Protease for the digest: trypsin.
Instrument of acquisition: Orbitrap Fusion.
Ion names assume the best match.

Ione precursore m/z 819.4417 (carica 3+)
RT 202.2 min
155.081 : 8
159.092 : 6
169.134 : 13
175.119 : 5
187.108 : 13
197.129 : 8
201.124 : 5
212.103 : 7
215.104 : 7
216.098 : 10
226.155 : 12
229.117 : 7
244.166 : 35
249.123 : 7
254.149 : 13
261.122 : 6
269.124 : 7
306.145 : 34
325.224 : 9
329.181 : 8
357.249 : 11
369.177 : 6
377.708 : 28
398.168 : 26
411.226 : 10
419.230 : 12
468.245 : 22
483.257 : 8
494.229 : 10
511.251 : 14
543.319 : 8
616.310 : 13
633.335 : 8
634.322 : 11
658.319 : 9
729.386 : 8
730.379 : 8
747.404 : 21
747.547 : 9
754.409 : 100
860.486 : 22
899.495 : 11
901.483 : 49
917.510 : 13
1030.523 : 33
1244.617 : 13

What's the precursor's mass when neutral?
Taking the proton mass 1.00728 off the m/z and then multiplying by 3 gives 2455.303 Da.

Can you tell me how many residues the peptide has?
Number of residues: 23.

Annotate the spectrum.
244.166 (y2); 357.249 (y3); 543.319 (y5); 329.181 (y6^2); 754.409 (y7); 377.708 (y7^2); 901.483 (y8); 1030.523 (y9); 1244.617 (y11); 306.145 (b3); 419.230 (b4); 634.322 (b6); 747.404 (b7); 860.486 (b8); 917.510 (b9); 226.155 (y2-18); 616.310 (b6-18); 729.386 (b7-18); 730.379 (b7-17); 899.495 (b9-18); 155.081 (int. GP); 169.134 (int. PV-28); 187.108 (int. VD-28); 197.129 (int. PV); 201.124 (int. IS); 212.103 (int. PN); 215.104 (int. VD); 216.098 (int. SQ); 229.117 (int. VE); 254.149 (int. GPV); 269.124 (int. PNG); 398.168 (int. PNGE); 411.226 (int. PVVD); 511.251 (int. PNGEL)

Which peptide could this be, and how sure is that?
  TGFISQIIGPVVDVEFPNGELPK, probability 0.99

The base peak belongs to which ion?
At m/z 754.409 the ion is y7, which denotes the last 7 residues (PNGELPK), charge 1+.